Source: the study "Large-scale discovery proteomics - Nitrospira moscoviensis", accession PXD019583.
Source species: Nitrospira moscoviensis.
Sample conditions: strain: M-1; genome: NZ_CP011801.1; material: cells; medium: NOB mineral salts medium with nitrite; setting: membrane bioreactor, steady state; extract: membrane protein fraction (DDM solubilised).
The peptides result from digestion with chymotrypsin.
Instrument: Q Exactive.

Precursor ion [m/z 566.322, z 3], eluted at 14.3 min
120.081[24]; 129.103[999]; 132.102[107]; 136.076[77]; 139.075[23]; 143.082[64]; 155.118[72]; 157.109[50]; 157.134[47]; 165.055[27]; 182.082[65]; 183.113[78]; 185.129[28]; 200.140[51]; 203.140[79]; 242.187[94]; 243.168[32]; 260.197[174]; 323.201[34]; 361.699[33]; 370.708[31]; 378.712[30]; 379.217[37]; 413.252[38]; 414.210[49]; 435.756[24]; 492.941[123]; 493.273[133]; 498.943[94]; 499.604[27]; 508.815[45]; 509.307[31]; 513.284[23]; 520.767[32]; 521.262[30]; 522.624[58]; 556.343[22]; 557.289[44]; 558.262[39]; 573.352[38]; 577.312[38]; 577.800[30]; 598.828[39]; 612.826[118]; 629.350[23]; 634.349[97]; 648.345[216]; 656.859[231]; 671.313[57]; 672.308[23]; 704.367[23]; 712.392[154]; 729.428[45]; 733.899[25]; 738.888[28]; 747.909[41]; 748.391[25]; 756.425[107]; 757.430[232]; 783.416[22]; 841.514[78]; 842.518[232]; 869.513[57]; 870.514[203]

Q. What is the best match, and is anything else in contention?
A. RQEAADRNVIAAKAAL (99%)

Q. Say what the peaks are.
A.
132.102	y1
185.129	y2-H2O
203.140	y2
414.210	b3
520.767	b9++
577.312	b10++
612.826	b11++
648.345	b12++
671.313	b6
712.392	b13++
747.909	b14++

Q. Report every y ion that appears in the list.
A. y1 and y2.

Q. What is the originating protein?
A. OmpA-like domain-containing protein (NITMOv2_2507, A0A0K2GD97), residues 250 to 265.